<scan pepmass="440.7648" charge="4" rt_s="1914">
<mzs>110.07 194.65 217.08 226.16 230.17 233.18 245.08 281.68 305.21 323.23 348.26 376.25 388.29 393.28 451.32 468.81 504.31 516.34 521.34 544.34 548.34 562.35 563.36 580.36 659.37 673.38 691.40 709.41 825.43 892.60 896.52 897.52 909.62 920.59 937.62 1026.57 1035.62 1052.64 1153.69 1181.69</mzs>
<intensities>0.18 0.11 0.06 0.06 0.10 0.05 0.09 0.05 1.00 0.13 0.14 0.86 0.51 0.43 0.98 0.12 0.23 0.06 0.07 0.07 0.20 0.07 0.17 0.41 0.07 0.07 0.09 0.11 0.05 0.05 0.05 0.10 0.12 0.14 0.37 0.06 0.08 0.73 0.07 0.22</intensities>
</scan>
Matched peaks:
451.32 → y1 +K[+304.2071]
226.16 → y1²⁺
580.36 → y2 +E
709.41 → y3 +E
376.25 → b1 +[+304.2071]-A
504.31 → b2 +Q
468.81 → b3²⁺ +K[+304.2071]
562.35 → y2-H2O
281.68 → y2-H2O²⁺
691.40 → y3-H2O
348.26 → a1
305.21 → cleaved tag
Interpretation: [+304.2071]-AQK[+304.2071]DEEK[+304.2071] - 99%
Elemental formula: C58[13C]21H133N13[15N]6O24 | Calculated mass: 1759.0297 Da | Error: +0.2 ppm | Share of listed intensity explained: 48% | Cleavages seen: 6 of 6 | Taxon: Rattus norvegicus | Residues whose order the peaks leave open: none

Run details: The sample material stems from Rattus norvegicus. Sample details: material: hippocampus; time: young adult (8 weeks old at start); tmt mix: ethanol gavage and water gavage rats; fraction: 1. Proteolysis was carried out with trypsin. The measurements were made on Q Exactive HF.